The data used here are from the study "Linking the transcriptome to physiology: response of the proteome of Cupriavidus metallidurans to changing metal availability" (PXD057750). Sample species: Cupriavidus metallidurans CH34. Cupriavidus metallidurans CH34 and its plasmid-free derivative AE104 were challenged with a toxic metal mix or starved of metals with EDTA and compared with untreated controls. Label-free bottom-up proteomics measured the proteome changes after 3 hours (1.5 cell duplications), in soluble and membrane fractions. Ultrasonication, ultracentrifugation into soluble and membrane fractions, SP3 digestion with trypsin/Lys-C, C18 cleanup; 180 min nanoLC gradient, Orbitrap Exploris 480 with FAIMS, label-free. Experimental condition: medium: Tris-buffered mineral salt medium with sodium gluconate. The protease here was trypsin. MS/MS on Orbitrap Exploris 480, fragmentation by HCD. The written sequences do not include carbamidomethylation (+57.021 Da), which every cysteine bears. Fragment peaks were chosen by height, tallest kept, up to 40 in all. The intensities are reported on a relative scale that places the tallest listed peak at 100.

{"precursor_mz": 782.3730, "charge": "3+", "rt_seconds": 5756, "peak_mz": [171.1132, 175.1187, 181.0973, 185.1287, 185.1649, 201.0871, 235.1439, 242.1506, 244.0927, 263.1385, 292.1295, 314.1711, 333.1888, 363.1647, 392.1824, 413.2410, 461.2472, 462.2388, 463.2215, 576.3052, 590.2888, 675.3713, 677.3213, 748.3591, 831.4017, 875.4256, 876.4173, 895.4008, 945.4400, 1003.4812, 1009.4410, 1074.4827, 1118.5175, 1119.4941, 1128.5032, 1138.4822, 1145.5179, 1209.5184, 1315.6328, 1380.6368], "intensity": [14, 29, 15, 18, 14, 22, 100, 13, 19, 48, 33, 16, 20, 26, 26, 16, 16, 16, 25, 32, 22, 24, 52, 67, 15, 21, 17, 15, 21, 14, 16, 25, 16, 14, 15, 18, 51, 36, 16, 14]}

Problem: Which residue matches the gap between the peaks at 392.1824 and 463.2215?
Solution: Observed 71.0391, residue mass 71.0371, matched to alanine (A).

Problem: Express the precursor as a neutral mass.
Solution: The neutral mass is 2344.097 Da, from (m/z − 1.00728) × 3.

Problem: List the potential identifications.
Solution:
  YVEALVYQAVAENM[Oxidation]ASEQSAR (confident)

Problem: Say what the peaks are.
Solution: 171.1132 (internal AV); 175.1187 (y1); 185.1287 (internal AL); 201.0871 (internal EA); 235.1439 (a2); 242.1506 (internal AVA); 244.0927 (internal EN); 263.1385 (b2); 292.1295 (internal YQ); 314.1711 (internal EAL); 333.1888 (y3); 363.1647 (internal YQA); 392.1824 (b3); 413.2410 (internal VEAL); 461.2472 (y4); 462.2388 (internal VYQA); 463.2215 (b4); 576.3052 (b5); 590.2888 (y5); 675.3713 (b6); 677.3213 (y6); 748.3591 (y7); 831.4017 (y8-CH4SO); 895.4008 (y8); 945.4400 (y9-CH4SO); 1009.4410 (y9); 1074.4827 (y10-CH4SO); 1138.4822 (y10); 1145.5179 (y11-CH4SO); 1209.5184 (y11); 1315.6328 (y13-CH4SO)

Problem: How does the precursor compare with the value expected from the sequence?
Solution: The deviation from the calculated m/z of 782.3741 is -1.4 ppm.

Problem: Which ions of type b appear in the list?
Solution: b2, b3, b4, b5 and b6.